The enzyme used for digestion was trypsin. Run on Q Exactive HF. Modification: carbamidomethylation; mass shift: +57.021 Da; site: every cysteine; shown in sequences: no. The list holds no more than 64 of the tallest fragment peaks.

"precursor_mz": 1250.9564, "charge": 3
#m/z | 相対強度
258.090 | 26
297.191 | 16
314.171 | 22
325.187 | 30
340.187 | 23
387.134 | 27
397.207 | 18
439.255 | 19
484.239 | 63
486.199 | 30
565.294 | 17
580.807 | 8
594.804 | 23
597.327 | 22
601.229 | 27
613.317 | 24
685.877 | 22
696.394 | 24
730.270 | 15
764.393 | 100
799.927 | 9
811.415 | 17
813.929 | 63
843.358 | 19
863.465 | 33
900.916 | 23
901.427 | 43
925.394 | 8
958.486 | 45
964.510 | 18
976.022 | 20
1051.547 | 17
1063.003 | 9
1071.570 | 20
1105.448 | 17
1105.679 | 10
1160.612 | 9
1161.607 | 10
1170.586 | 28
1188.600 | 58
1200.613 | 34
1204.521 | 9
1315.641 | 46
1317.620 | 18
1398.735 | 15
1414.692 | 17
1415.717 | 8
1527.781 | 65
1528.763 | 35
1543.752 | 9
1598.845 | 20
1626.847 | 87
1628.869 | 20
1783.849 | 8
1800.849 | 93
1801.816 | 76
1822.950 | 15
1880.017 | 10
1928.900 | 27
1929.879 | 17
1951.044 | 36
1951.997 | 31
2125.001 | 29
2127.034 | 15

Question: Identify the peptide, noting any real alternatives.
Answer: ALELDALHTSHPIEVPVGAPCEVDEIFDVISYSK
Conf.: near certain, 99%

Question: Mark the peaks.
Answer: y3 = 397.207, y4 = 484.239, y5 = 597.327, y6 = 696.394, y7 = 811.415, y8 = 958.486, y9 = 1071.570, y10 = 1200.613, y11 = 1315.641, y12 = 1414.692, y13 = 1543.752, y15 = 1800.849, y15++ = 900.916, y17 = 1928.900, y19 = 2125.001, y19++ = 1063.003, y32++ = 1783.849, b3 = 314.171, b6 = 613.317, b8 = 863.465, b9 = 964.510, b10 = 1051.547, b11 = 1188.600, b11++ = 594.804, b13 = 1398.735, b14 = 1527.781, b14++ = 764.393, b15 = 1626.847, b15++ = 813.929, b17 = 1822.950, b18 = 1880.017, b19 = 1951.044, b19++ = 976.022, y6-NH3++ = 340.187, b11-H2O = 1170.586, a11 = 1160.612, a15 = 1598.845, int(PC) = 258.090, int(PVGA) = 325.187, int(PCE) = 387.134, int(PIEV) = 439.255, int(PCEV) = 486.199, int(PCEVD) = 601.229, int(PCEVDE) = 730.270, a11 isotope = 1161.607

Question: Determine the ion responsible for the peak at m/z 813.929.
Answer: m/z 813.929 = b15++; the first 15 residues (ALELDALHTSHPIEV), charge 2+.

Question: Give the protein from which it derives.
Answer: Aminopeptidase (DPMN_188354, A0A9D4DQQ9), residues 446 to 479.

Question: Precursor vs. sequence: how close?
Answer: Calculated m/z 1250.9572 implies an error of -0.7 ppm.